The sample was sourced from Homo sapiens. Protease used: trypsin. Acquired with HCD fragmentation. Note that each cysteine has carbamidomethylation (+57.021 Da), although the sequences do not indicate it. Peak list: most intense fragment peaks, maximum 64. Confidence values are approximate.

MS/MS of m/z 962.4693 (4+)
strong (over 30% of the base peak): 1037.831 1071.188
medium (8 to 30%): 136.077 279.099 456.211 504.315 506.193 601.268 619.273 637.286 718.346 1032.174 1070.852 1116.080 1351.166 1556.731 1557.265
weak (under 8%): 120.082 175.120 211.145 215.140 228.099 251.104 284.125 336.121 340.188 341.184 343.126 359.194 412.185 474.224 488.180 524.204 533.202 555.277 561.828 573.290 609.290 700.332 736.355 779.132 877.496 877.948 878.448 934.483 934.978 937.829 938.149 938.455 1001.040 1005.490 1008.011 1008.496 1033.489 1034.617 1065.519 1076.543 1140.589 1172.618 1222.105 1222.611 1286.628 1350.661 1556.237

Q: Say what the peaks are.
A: F immonium at 120.08 | Y immonium at 136.08 | y1 at 175.12 | int(TI) at 215.14 | a2 at 251.10 | b2 at 279.10 | int(PGE) at 284.13 | b3 at 336.12 | int(GSTI) at 359.19 | int(PGEQ) at 412.19 | y8++ at 504.32 | b5-H2O at 506.19 | b5 at 524.20 | y9++ at 561.83 | a6 at 609.29 | b6-H2O at 619.27 | b6 at 637.29 | b7-H2O at 718.35 | b7 at 736.36 | y14++ at 877.95 | y14++ isotope at 878.45 | y15++ at 934.48 | y15++ isotope at 934.98 | y25+++ at 1005.49 | y16++ at 1008.01 | y26+++ at 1037.83 | y27+++ at 1070.85 | y27+++ isotope at 1071.19 | y17++ at 1076.54 | y18++ at 1140.59 | y19++ at 1222.11 | y19++ isotope at 1222.61 | y20++ at 1286.63 | y22++ at 1350.66 | y22++ isotope at 1351.17 | y26++ at 1556.24 | y26++ isotope at 1556.73

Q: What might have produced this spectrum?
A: YDGSTIVPGEQGAEYQHFIQQCTDDVRLFAFVR
Confidence in the match: 0.99